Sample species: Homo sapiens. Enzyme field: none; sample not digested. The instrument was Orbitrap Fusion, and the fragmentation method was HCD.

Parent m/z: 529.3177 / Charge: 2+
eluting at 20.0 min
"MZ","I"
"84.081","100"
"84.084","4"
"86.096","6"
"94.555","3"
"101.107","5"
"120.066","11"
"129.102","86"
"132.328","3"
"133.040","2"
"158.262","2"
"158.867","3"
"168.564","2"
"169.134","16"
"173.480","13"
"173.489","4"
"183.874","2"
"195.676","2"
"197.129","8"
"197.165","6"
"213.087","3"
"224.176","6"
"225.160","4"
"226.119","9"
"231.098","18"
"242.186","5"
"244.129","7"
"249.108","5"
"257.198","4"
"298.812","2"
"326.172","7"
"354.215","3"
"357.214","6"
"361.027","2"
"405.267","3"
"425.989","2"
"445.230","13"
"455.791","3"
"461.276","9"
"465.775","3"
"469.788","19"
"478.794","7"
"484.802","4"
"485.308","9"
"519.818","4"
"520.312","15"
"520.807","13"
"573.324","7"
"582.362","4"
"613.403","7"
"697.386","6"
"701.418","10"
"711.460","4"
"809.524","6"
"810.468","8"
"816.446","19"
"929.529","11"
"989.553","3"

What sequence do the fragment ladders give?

Precursor neutral mass is 1056.621 Da (m/z 529.3177, charge state 2+).

The y series goes from the C-terminus, and its starting value is water plus a proton (19.018):
y1 120.066: +101.048 = T
y2 249.108: +129.042 = E
y4 445.230: +196.122 = maybe P + V; order not shown
y5 573.324: +128.094 = K
y6 701.418: +128.094 = K
y7 816.446: +115.028 = D
y8 929.529: +113.083 = L/I
Difference between MH+ and the last y ion: 128.10 = K

b series, N-terminal end first, starting from the mass of a proton (1.007):
b2 242.186: +241.179 = maybe K + L/I; order not shown
b3 357.214: +115.028 = D
b4 485.308: +128.094 = K
b5 613.403: +128.095 = K
b7 809.524: +196.121 = maybe P + V; order not shown
Between the last b ion and the whole peptide (MH+ - H2O): 230.09 = maybe E + T, or M + V; order not shown

Reading, N- to C-terminus: KLDKK{196.121}ET (unresolved stretches are given as masses). Any L could be I.

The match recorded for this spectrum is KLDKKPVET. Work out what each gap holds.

- PV: calculated 196.121, observed 196.121
Its calculated mass is 1056.618 Da, and the precursor gives 1056.621.

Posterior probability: 0.99
Assigned peaks:
ion	m/z
Imm-K-NH3	84.081
Imm-L/I	86.096
a1+	101.107
y1+	120.066
b2-H2O+	224.176
b2-NH3+	225.160
y2-H2O+	231.098
b2+	242.186
y2+	249.108
internal-PVE	326.172
b3+	357.214
b7++	405.267
y4+	445.230
b8-NH3++	461.276
b8++	469.788
b4+	485.308
parent-H2O++	520.312
parent-NH3++	520.807
y5+	573.324
b5+	613.403
y6+	701.418
b7+	809.524
y7+	816.446
y8+	929.529